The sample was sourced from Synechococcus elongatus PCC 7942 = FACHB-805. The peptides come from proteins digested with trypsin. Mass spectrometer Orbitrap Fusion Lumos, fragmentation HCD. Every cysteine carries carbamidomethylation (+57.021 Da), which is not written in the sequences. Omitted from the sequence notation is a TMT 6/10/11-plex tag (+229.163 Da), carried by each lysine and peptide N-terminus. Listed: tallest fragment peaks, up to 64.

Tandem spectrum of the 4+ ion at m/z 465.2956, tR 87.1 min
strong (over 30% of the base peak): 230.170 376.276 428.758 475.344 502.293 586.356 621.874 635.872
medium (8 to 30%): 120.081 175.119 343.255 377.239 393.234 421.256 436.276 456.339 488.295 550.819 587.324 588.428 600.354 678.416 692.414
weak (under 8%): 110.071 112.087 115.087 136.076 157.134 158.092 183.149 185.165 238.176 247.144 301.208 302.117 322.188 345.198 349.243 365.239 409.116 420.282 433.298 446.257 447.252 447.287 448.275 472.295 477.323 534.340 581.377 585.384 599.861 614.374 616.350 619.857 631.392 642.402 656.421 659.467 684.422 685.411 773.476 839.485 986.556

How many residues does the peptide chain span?
Residues: 12.

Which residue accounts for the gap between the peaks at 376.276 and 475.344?
The interval measures 99.068 and matches valine (V), residue mass 99.068.

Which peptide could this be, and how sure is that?
LEDIRFPVALVK
Estimated probability: 99%

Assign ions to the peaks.
Imm-R-NH3 = 112.087 | Imm-F = 120.081 | whole tag = 230.170 | y2^2 = 238.176 | b1 = 343.255 | y1 = 376.276 | b5^2 = 428.758 | b2 = 472.295 | y2 = 475.344 | b6^2 = 502.293 | b7^2 = 550.819 | b3 = 587.324 | y3 = 588.428 | b8^2 = 600.354 | b9^2 = 635.872 | y4 = 659.467 | b10^2 = 692.414 | b5-NH3 = 839.485 | b6-NH3 = 986.556